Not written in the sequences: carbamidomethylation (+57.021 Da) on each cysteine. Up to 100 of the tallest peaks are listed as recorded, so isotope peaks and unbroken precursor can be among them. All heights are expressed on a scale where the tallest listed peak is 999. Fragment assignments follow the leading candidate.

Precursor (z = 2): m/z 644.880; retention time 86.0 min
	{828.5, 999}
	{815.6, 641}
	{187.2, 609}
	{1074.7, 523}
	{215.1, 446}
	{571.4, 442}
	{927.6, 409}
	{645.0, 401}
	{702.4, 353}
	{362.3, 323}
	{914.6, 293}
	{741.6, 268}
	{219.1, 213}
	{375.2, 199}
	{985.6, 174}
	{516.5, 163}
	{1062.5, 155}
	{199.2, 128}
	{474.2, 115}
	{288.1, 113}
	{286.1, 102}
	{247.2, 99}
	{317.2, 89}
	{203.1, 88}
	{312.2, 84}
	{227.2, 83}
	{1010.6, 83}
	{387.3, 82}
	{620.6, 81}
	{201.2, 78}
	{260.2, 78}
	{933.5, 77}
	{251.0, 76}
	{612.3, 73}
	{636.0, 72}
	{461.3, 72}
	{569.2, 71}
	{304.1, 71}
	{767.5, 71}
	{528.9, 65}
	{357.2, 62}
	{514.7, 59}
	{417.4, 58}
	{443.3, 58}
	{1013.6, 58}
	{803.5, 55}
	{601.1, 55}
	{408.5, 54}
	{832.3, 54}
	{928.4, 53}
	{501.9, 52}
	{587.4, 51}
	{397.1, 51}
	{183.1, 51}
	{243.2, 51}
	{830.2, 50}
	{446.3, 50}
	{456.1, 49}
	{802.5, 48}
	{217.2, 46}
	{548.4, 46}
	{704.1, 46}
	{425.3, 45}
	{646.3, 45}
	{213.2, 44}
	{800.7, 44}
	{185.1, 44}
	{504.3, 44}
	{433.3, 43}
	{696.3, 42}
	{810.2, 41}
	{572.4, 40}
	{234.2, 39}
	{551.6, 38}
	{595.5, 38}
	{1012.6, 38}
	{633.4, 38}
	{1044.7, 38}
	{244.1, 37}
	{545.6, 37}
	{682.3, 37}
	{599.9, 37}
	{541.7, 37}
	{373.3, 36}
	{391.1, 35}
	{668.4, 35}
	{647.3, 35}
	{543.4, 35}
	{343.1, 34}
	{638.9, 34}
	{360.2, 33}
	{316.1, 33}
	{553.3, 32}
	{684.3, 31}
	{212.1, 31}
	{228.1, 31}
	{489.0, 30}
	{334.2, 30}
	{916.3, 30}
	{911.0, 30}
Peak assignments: a2 (187.2), b2 (215.1), y2 (260.2), b3 (362.3), y3 (375.2), a4 (433.3), b4-H2O (443.3), b4 (461.3), y4 (474.2), b5 (548.4), y5 (571.4), y5 iso1 (572.4), b6-H2O (587.4), y7 (741.6), b8 (815.6), y8 (828.5), b9 (914.6), y9 (927.6), y9 iso1 (928.4), y10 (1074.7)
Hits:
* TLFVSGLPVDIK | 0.99
Monoisotopic mass: 1287.7438 Da
Share of listed intensity explained: 51%
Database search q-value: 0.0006
Source protein: RNA-binding protein with multiple splicing 2 (Rbpms2, Q8VC52)
Measured neutral mass: 1287.745 Da
Stretches of unproven order: T1-L2, G6-L7, I11-K12

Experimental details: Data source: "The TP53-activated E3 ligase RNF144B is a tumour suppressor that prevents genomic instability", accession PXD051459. Sample source (organism): Mus musculus. The digesting enzyme was trypsin. MS2 spectra: HCD, acquired on Orbitrap Eclipse. Fragment masses are of low resolution, good to about 0.5 m/z.